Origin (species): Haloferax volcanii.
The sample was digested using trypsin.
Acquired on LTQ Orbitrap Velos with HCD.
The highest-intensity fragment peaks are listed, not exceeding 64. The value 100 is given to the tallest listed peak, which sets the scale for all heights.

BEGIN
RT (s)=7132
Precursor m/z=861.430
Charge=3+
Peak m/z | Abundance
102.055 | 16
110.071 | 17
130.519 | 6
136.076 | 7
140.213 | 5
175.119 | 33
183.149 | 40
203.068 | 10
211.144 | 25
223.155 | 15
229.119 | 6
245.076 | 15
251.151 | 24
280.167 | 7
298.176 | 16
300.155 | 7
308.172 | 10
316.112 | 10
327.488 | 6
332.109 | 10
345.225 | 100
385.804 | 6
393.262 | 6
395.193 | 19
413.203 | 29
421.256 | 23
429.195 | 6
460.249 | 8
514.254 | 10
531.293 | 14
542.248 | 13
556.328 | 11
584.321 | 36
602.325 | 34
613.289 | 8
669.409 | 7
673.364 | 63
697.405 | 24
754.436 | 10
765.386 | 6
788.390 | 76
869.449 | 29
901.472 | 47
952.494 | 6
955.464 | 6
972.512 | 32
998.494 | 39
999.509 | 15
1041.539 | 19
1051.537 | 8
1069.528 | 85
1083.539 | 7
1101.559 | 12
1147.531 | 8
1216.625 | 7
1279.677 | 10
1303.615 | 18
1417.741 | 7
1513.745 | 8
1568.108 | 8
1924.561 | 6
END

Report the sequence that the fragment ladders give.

The 3+ precursor at m/z 861.430 corresponds to a neutral mass of 2581.268 Da.

Reading the y ions from the C-terminus, with water plus a proton (19.018) as the start:
y1 175.119: +156.101 = R
y3 345.225: +170.106 = a gap that may be A + V, or G + L/I (this step gives no order)
y4 460.249: +115.024 = D
y5 531.293: +71.044 = A
y6 602.325: +71.032 = A
y7 673.364: +71.039 = A
y8 788.390: +115.026 = D
y9 901.472: +113.082 = L/I
y10 972.512: +71.040 = A
y11 1101.559: +129.047 = E
y13 1303.615: +202.056 = a gap that may be D + S (this step gives no order)
y15 1513.745: +210.130 = a gap that may be L/I + P (this step gives no order)
Remaining mass between the last y ion and MH+: 1068.53 = residues not identified by this step

b ladder, read from the N-terminal end, beginning with a proton (1.007):
b2 251.151: +250.144 = a gap that may be H + L/I (this step gives no order)
b3 308.172: +57.021 = G
b4 421.256: +113.084 = L/I
b5 584.321: +163.065 = Y
b6 697.405: +113.084 = L/I
b8 869.449: +172.044 = a gap that may be D + G (this step gives no order)
b9 998.494: +129.045 = E
b10 1069.528: +71.034 = A
b12 1279.677: +210.149 = a gap that may be L/I + P (this step gives no order)

Reading, N- to C-terminus: [250.144 Da]GLYL[172.044 Da]EA[210.149 Da][202.056 Da]EALDAAAD[170.106 Da]R (unresolved stretches are given as masses). Read L as L or I.

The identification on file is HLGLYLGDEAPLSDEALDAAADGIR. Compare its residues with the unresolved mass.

- HL: calculated 250.143, observed 250.144
- GD: calculated 172.048, observed 172.044
- PL: calculated 210.137, observed 210.149
- SD: calculated 202.059, observed 202.056
- GI: calculated 170.106, observed 170.106
Whole peptide: calculated 2581.266 Da, measured 2581.268.

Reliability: 0.99
Labelled peaks:
175.119 → y1
345.225 → y3
460.249 → y4
531.293 → y5
602.325 → y6
673.364 → y7
788.390 → y8
901.472 → y9
972.512 → y10
1101.559 → y11
1303.615 → y13
1513.745 → y15
251.151 → b2
308.172 → b3
421.256 → b4
584.321 → b5
697.405 → b6
869.449 → b8
998.494 → b9
1069.528 → b10
1279.677 → b12
955.464 → b18^2+
1083.539 → y11-H2O
223.155 → a2
393.262 → a4
556.328 → a5
669.409 → a6
1041.539 → a10
183.149 → internal-PL-CO
203.068 → internal-SD
211.144 → internal-PL
229.119 → internal-LD
245.076 → internal-DE
280.167 → internal-PLS-H2O
298.176 → internal-PLS
300.155 → internal-ALD
316.112 → internal-DEA
332.109 → internal-SDE
413.203 → internal-PLSD
542.248 → internal-PLSDE
102.055 → E immonium
110.071 → H immonium
136.076 → Y immonium